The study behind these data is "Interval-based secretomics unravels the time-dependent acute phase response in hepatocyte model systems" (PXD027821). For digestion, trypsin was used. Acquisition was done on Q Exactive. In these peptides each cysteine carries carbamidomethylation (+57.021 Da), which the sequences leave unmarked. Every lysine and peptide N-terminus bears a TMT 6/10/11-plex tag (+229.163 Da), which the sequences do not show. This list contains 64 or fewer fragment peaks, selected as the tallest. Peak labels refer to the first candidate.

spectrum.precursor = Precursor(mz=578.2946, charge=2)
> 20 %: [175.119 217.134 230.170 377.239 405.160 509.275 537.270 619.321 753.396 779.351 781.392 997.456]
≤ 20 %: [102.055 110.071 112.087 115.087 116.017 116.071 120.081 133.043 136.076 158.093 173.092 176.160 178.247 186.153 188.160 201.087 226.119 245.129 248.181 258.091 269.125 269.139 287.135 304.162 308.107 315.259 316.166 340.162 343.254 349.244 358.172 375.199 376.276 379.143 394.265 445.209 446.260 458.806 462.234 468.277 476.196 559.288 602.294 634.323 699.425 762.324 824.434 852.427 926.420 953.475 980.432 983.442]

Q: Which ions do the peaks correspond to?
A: 175.119 -> y1, 304.162 -> y2, 375.199 -> y3, 619.321 -> y5, 779.351 -> y6, 377.239 -> b1, 537.270 -> b2, 634.323 -> b3, 781.392 -> b4, 852.427 -> b5, 158.093 -> y1-NH3, 287.135 -> y2-NH3, 358.172 -> y3-NH3, 602.294 -> y5-NH3, 762.324 -> y6-NH3, 349.244 -> a1, 509.275 -> a2, 753.396 -> a4, 824.434 -> a5, 173.092 -> internal AE-CO, 201.087 -> internal AE, 217.134 -> internal PF-CO, 245.129 -> internal PF, 258.091 -> internal CP, 316.166 -> internal PFA, 405.160 -> internal CPF, 445.209 -> internal PFAE, 476.196 -> internal CPFA, 102.055 -> Imm-E, 112.087 -> Imm-R-NH3, 120.081 -> Imm-F, 133.043 -> Imm-C(cam), 230.170 -> whole tag

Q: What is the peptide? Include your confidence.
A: FCPFAER [0.99]

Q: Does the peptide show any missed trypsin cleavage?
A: There are none.